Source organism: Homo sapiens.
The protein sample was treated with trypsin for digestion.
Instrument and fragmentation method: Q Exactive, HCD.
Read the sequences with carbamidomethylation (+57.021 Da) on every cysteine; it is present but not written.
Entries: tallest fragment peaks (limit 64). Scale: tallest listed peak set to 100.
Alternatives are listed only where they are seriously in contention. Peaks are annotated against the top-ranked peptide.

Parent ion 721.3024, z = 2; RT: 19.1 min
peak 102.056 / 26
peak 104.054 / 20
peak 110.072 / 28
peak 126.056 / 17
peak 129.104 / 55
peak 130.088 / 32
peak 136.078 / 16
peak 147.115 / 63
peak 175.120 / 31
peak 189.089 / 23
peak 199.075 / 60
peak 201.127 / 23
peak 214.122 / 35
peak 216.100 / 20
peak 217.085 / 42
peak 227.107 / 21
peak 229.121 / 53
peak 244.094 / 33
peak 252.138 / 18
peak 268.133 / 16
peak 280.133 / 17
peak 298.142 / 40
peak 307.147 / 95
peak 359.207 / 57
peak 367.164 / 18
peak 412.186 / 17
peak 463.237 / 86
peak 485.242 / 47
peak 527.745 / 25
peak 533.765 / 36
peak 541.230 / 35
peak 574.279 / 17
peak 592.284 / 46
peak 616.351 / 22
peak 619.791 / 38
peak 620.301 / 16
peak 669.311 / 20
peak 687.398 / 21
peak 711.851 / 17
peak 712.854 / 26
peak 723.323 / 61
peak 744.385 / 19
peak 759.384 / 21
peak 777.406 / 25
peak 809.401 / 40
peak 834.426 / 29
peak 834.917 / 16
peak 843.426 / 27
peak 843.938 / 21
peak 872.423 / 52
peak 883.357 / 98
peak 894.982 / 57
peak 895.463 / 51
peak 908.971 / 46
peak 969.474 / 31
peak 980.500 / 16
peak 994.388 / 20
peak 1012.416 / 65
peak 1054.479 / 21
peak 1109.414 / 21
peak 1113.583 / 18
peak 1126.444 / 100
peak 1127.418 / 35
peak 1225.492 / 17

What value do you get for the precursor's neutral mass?
1440.590 Da, obtained as 2 × (m/z − 1.00728).

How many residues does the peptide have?
The peptide has 12 residues.

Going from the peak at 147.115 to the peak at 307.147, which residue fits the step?
The separation is 160.032, consistent with cysteine (C) with carbamidomethylation at residue mass 160.031.

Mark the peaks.
102.056 is a1, 104.054 is immonium M, 129.104 is y1-H2O, 130.088 is y1-NH3, 147.115 is y1, 189.089 is a2, 199.075 is b2-H2O, 214.122 is int. VN, 216.100 is int. NE-CO, 217.085 is b2, 244.094 is int. NE, 298.142 is b3-H2O, 307.147 is y2, 412.186 is b4-H2O, 463.237 is y4, 541.230 is b5-H2O, 592.284 is y5, 723.323 is y6, 883.357 is y7, 994.388 is y8-H2O, 1109.414 is y9-NH3, 1126.444 is y9

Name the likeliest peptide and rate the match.
ESVNECMEGVCK
Probability: 99%
Competing matches: none in contention